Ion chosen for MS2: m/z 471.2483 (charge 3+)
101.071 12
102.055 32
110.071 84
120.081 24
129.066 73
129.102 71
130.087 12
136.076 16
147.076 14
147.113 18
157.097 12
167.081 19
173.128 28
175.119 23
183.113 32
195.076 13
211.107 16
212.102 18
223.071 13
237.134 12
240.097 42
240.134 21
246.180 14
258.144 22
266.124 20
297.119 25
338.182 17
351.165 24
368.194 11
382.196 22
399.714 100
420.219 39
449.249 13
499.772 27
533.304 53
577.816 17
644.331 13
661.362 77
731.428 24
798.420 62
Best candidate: EQGVTVHQLSTGR, 99%
Calculated monoisotopic mass: 1410.7215 Da; Observed mass: 1410.723 Da; Order taken from the database: E1-Q2, G3-V4, S10-G12
Fragment ions: immonium Q (101.07); a1 (102.06); immonium H (110.07); int. GV-CO (129.10); int. GV (157.10); y1 (175.12); int. VH (237.13); b2-H2O (240.10); int. GVT-H2O (240.13); int. GVT (258.14); int. HQ (266.12); b3-H2O (297.12); int. TVH (338.18); y7++ (399.71); y4 (420.22); y8++ (449.25); y9++ (499.77); y5 (533.30); y11++ (577.82); y6-NH3 (644.33); y6 (661.36); y7 (798.42)

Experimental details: The analysed material came from Drosophila melanogaster. The protease used was trypsin. Data were collected with HCD fragmentation on Q Exactive.